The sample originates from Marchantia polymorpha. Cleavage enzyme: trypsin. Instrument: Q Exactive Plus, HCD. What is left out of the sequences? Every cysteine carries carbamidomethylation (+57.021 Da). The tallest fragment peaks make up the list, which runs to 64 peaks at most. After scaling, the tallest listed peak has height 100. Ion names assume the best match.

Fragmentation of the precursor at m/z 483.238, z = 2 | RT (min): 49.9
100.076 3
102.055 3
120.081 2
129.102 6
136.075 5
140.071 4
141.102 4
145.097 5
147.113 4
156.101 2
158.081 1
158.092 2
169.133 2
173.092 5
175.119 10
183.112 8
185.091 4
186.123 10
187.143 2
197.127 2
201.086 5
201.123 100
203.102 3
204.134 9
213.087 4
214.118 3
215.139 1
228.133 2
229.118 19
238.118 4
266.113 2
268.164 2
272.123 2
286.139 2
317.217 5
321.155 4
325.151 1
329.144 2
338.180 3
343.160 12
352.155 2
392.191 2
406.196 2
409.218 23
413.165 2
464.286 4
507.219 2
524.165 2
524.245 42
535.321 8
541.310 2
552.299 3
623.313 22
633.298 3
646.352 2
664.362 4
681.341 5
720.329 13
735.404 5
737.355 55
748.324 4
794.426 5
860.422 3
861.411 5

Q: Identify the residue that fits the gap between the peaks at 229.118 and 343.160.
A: Subtraction gives 114.042, which matches the residue mass of asparagine (N) (114.043).

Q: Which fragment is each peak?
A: y1+ +R 175.119; y2+ +Y 338.180; y3+ +A 409.218; y4+ +D 524.245; y5+ +V 623.313; y6+ +N 737.355; b2+ +DL 229.118; b3+ +N 343.160; y1-NH3+ 158.092; y2-NH3+ 321.155; y3-NH3+ 392.191; y4-NH3+ 507.219; y6-NH3+ 720.329; b3-H2O+ 325.151; a2+ 201.123; NV-CO internal 186.123; NV internal 214.118; LN internal 228.133; VDA internal 286.139; NVD internal 329.144; Y immonium 136.075

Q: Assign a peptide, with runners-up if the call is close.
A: DLNVDAYR (prob. 99%)

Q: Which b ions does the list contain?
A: b2 and b3.

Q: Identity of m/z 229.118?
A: m/z 229.118: b2+, the first 2 residues (DL), charge 1+.